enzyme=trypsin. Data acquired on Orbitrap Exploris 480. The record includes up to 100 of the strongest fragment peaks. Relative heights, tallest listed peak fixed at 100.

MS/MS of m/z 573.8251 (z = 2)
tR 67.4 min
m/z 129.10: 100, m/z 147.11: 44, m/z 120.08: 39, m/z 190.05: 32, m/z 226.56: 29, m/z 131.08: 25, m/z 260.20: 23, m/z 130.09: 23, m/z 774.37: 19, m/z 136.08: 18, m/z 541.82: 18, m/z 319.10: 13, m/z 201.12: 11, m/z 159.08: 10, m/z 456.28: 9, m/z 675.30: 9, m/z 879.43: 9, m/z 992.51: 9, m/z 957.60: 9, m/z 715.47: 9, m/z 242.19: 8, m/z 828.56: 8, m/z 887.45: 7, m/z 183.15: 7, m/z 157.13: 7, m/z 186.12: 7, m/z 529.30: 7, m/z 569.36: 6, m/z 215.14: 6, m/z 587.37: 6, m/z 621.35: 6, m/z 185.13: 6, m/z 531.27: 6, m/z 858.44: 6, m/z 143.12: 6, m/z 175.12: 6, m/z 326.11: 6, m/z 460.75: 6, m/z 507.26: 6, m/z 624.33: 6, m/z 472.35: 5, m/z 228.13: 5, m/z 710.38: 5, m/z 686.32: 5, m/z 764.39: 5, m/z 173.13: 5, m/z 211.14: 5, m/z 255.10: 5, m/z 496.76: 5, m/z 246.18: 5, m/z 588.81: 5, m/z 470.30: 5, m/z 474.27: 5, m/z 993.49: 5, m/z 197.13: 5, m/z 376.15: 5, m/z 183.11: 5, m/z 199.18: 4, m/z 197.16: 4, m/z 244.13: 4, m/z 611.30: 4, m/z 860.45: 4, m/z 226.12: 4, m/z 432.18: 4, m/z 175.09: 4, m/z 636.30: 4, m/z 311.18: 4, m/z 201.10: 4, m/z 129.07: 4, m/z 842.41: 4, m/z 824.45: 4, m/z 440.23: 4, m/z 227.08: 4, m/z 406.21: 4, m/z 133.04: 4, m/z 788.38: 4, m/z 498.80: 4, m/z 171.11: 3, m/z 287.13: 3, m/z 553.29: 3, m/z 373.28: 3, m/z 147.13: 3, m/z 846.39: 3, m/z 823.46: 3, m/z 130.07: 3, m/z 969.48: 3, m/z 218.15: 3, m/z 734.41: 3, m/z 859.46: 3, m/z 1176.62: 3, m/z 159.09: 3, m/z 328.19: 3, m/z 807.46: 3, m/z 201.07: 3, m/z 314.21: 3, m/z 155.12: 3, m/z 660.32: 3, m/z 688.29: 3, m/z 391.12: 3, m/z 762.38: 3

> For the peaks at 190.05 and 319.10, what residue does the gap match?
The observed gap, 129.05, agrees with the residue mass of glutamate (E), 129.04.

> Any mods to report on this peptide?
Affirmative: acetylation on the N-terminus and oxidation on M1.

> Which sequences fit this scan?
(+42.01)-M(+15.99)ELKDVILK (99%)

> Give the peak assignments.
129.10 is y1-H2O+, 130.09 is y1-NH3+, 147.11 is y1+, 190.05 is b1+, 242.19 is y2-H2O+, 260.20 is y2+, 319.10 is b2+, 328.19 is DVI internal, 373.28 is y3+, 432.18 is b3+, 456.28 is LKDV internal, 470.30 is y8-H2O++, 472.35 is y4+, 541.82 is parent-CH4SO++, 569.36 is y5-H2O+, 587.37 is y5+, 611.30 is b5-CH4SO+, 675.30 is b5+, 715.47 is y6+, 774.37 is b6+, 823.46 is b7-CH4SO+, 828.56 is y7+, 859.46 is a7+, 887.45 is b7+, 957.60 is y8+

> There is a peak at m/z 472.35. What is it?
It is y4+ at m/z 472.35: the last 4 residues (VILK), charge 1+.